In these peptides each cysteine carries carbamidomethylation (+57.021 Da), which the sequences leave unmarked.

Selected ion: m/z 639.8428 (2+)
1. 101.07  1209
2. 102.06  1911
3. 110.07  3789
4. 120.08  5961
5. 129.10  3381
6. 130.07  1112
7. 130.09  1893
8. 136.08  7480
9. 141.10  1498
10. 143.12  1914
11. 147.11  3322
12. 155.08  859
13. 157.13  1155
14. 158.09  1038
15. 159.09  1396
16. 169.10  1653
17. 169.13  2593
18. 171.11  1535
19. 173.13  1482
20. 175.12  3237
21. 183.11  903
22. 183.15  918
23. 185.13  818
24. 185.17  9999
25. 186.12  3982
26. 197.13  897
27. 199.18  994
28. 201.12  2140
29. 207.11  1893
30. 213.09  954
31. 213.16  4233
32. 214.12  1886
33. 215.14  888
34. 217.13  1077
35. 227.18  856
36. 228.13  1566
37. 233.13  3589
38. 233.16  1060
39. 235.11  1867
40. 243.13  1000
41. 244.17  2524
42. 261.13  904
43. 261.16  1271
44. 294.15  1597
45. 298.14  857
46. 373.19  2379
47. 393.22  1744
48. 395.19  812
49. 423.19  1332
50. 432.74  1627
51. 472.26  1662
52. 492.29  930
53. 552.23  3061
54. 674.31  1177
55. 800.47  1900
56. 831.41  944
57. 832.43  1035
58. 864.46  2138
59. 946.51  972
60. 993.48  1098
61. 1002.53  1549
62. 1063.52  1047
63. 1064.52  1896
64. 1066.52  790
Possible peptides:
#1 VLSDPFQVVM[Oxidation]K, confident
Mods: oxidation on M10
Theoretical neutral mass: 1277.6690 Da
Error: +1.6 ppm
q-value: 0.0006
Protein match: Nucleolar GTP-binding protein 2 (ngp-1, Q9XXN4)
Order not shown by the fragments: V1-L2, S3-D4, P5-Q7
Assigned peaks:
1. 101.07  1209 Imm-Q
2. 102.06  1911 n/a
3. 110.07  3789 n/a
4. 120.08  5961 Imm-F
5. 129.10  3381 y1-18
6. 130.07  1112 n/a
7. 130.09  1893 y1-17
8. 136.08  7480 n/a
9. 141.10  1498 n/a
10. 143.12  1914 n/a
11. 147.11  3322 y1
12. 155.08  859 n/a
13. 157.13  1155 n/a
14. 158.09  1038 n/a
15. 159.09  1396 n/a
16. 169.10  1653 n/a
17. 169.13  2593 n/a
18. 171.11  1535 n/a
19. 173.13  1482 n/a
20. 175.12  3237 n/a
21. 183.11  903 n/a
22. 183.15  918 n/a
23. 185.13  818 n/a
24. 185.17  9999 a2
25. 186.12  3982 n/a
26. 197.13  897 n/a
27. 199.18  994 n/a
28. 201.12  2140 n/a
29. 207.11  1893 n/a
30. 213.09  954 n/a
31. 213.16  4233 b2
32. 214.12  1886 n/a
33. 215.14  888 n/a
34. 217.13  1077 n/a
35. 227.18  856 n/a
36. 228.13  1566 n/a
37. 233.13  3589 n/a
38. 233.16  1060 n/a
39. 235.11  1867 n/a
40. 243.13  1000 n/a
41. 244.17  2524 n/a
42. 261.13  904 n/a
43. 261.16  1271 n/a
44. 294.15  1597 y2
45. 298.14  857 n/a
46. 373.19  2379 internal-PFQ
47. 393.22  1744 y3
48. 395.19  812 n/a
49. 423.19  1332 n/a
50. 432.74  1627 y7^2
51. 472.26  1662 internal-PFQV
52. 492.29  930 y4
53. 552.23  3061 n/a
54. 674.31  1177 n/a
55. 800.47  1900 y7-64
56. 831.41  944 n/a
57. 832.43  1035 n/a
58. 864.46  2138 y7
59. 946.51  972 n/a
60. 993.48  1098 n/a
61. 1002.53  1549 y9-64
62. 1063.52  1047 n/a
63. 1064.52  1896 n/a
64. 1066.52  790 y9

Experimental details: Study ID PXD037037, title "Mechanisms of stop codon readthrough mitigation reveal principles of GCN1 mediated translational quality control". Species in the dataset: Caenorhabditis elegans and Homo sapiens. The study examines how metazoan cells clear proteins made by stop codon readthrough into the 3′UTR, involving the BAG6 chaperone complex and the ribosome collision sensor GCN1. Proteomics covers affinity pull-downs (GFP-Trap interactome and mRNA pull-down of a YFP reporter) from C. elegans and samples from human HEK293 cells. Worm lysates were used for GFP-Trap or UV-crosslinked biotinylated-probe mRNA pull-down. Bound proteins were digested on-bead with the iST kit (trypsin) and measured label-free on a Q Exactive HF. Proteolysis was carried out with trypsin. The peptide ions were fragmented by HCD; the mass spectrometer was Q Exactive HF.